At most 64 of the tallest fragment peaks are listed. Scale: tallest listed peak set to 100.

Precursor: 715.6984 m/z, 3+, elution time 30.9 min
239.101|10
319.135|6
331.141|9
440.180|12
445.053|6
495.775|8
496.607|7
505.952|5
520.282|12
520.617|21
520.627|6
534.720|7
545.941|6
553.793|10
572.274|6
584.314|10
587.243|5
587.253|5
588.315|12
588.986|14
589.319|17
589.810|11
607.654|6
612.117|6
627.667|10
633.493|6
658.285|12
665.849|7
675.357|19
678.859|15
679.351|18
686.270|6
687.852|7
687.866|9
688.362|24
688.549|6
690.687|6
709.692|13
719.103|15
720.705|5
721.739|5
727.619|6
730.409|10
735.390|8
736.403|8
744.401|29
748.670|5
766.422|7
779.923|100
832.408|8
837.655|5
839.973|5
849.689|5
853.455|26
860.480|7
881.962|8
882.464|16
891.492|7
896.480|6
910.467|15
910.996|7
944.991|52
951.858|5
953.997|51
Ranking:
- ALRQDLGVHDAPTIAFGGSYG, 0.90
Modifications: none; Precursor mass error: +3.9 ppm; Share of listed intensity explained: 53%; Cleavages seen: 9 of 20; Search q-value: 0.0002; From protein: Dipeptidyl peptidase 2 (Dpp7, Q9ET22); Residues: 154-174; Species: Mus musculus; Precursor neutral mass: 2144.073 Da; Stretches of unproven order: A1-D5, L6-H9, D10-T13, Y20-G21
Fragment annotation:
239.101|10 [y2]
319.135|6 [unknown]
331.141|9 [unknown]
440.180|12 [y5]
445.053|6 [unknown]
495.775|8 [b9^2]
496.607|7 [unknown]
505.952|5 [unknown]
520.282|12 [unknown]
520.617|21 [unknown]
520.627|6 [unknown]
534.720|7 [unknown]
545.941|6 [unknown]
553.793|10 [unknown]
572.274|6 [unknown]
584.314|10 [b5]
587.243|5 [y6]
587.253|5 [unknown]
588.315|12 [unknown]
588.986|14 [unknown]
589.319|17 [unknown]
589.810|11 [unknown]
607.654|6 [unknown]
612.117|6 [unknown]
627.667|10 [unknown]
633.493|6 [unknown]
658.285|12 [y7]
665.849|7 [unknown]
675.357|19 [unknown]
678.859|15 [b13-H2O^2]
679.351|18 [b13-NH3^2]
686.270|6 [unknown]
687.852|7 [unknown]
687.866|9 [b13^2]
688.362|24 [unknown]
688.549|6 [unknown]
690.687|6 [unknown]
709.692|13 [precursor-H2O^3]
719.103|15 [unknown]
720.705|5 [unknown]
721.739|5 [unknown]
727.619|6 [unknown]
730.409|10 [unknown]
735.390|8 [b14-H2O^2]
736.403|8 [b7-H2O]
744.401|29 [b14^2]
748.670|5 [unknown]
766.422|7 [unknown]
779.923|100 [b15^2]
832.408|8 [unknown]
837.655|5 [unknown]
839.973|5 [unknown]
849.689|5 [unknown]
853.455|26 [b16^2]
860.480|7 [unknown]
881.962|8 [b17^2]
882.464|16 [b17^2 isotope]
891.492|7 [unknown]
896.480|6 [unknown]
910.467|15 [b18^2]
910.996|7 [unknown]
944.991|52 [b19-H2O^2]
951.858|5 [unknown]
953.997|51 [b19^2]

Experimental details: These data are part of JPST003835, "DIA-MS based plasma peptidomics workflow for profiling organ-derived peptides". Sample from Mus musculus. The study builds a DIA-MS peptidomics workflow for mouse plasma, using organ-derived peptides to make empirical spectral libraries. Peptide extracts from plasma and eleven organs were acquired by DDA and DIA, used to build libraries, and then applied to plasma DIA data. Recorded for this sample: material: pancreas; extract: endogenous peptide extract. The peptides were measured without protease digestion. Acquisition was done on timsTOF HT.